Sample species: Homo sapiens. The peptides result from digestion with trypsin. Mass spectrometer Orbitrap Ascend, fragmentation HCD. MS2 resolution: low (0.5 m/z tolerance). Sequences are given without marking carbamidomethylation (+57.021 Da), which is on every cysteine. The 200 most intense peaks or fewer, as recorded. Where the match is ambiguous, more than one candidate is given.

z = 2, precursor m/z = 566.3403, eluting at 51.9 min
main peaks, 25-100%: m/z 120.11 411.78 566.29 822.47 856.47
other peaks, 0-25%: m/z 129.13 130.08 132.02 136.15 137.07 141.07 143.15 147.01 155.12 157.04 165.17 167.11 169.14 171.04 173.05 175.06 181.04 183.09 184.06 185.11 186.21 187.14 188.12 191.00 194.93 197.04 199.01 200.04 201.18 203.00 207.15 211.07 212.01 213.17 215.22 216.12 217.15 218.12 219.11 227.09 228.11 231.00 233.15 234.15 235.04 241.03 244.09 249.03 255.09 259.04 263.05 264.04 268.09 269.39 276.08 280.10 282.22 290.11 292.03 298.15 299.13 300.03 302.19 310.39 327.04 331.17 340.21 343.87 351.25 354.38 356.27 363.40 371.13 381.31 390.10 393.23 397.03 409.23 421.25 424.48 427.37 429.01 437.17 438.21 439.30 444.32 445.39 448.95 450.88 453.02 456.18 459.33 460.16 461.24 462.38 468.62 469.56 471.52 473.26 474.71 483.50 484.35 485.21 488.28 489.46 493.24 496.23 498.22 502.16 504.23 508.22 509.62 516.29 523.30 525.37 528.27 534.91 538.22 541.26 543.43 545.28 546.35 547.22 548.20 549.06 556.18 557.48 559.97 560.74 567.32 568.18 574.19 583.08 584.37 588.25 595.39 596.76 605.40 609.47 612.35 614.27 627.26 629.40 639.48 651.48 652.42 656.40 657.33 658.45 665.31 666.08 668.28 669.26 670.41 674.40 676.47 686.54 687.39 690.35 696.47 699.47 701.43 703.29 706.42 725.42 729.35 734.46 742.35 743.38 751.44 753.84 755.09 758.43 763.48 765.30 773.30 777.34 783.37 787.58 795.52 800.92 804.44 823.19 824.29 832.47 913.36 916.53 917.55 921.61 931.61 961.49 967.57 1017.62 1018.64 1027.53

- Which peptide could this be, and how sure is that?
  IPVPINAELR(+10)
Confidence: 99%

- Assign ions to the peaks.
  183.09,a2
185.11,y1
211.07,b2
282.22,a3
298.15,y2
411.78,y7++
557.48,parent-H2O++
612.35,y5
687.39,b7-H2O
725.42,y6
822.47,y7
921.61,y8
1018.64,y9

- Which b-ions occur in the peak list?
  b2.

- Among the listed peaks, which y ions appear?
  y1, y2, y5, y6, y7, y8 and y9.